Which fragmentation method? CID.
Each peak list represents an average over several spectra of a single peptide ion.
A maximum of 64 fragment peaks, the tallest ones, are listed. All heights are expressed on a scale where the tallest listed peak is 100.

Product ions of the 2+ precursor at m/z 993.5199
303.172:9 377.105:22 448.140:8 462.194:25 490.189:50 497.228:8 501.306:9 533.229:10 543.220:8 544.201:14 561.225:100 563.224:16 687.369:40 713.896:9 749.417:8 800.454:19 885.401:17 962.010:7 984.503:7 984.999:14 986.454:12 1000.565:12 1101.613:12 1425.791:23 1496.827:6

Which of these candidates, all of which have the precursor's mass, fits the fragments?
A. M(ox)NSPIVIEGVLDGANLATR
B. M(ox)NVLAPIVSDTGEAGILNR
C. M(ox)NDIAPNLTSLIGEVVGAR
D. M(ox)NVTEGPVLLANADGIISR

Answer: C

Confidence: near certain, 99%
Ions assigned: y3 (303.172), b3 (377.105), a4 (462.194), b4 (490.189), b5-CH4SO (497.228), y5 (501.306), a5 (533.229), b5-H2O (543.220), b5-NH3 (544.201), b5 (561.225), y7 (687.369), y8 (800.454), b8 (885.401), precursor-H2O++ (984.503), precursor-NH3++ (984.999), b9 (986.454), y10 (1000.565), y11 (1101.613), y14 (1425.791), y15 (1496.827)